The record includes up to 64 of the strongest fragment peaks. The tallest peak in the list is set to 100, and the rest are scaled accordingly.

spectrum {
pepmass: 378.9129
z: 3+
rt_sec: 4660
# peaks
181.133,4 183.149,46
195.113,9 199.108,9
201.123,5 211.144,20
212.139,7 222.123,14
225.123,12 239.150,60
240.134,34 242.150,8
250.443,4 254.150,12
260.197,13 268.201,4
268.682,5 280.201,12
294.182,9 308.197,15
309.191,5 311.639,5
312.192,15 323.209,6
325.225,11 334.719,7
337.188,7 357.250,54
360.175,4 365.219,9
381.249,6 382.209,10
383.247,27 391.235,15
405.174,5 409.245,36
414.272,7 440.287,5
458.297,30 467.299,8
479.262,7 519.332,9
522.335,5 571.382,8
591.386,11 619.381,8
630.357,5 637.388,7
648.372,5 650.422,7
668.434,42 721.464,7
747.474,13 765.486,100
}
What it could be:
1. IQKPPITPIK | 0.99
Calculated mass: 1133.7172 Da; Precursor mass error: -0.3 ppm; Intensity explained: 63%; Cleavages seen: 7 of 9; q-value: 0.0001
What each peak is:
765.486  y7
357.250  y3
183.149  PI-CO internal
668.434  y6
409.245  PPIT internal
458.297  y4
383.247  y7 2+
211.144  PI internal
308.197  PPI internal
312.192  PIT internal
260.197  y2
747.474  y7-H2O
225.123  b2-NH3
195.113  PP internal
294.182  PIT-H2O internal
199.108  TP internal
619.381  PPITPI internal
467.299  b4
242.150  b2
571.382  y5
334.719  y6 2+
650.422  y6-H2O
323.209  KPP internal
440.287  y4-H2O

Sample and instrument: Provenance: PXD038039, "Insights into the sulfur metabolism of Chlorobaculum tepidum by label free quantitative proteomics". The sample was obtained from Chlorobaculum tepidum TLS. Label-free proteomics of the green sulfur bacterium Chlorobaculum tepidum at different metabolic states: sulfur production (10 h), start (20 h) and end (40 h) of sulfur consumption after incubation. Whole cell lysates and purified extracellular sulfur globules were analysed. Recorded for this sample: material: whole cell lysate; time: 20 hours post incubation. Proteolysis: trypsin. Precursors were fragmented using HCD.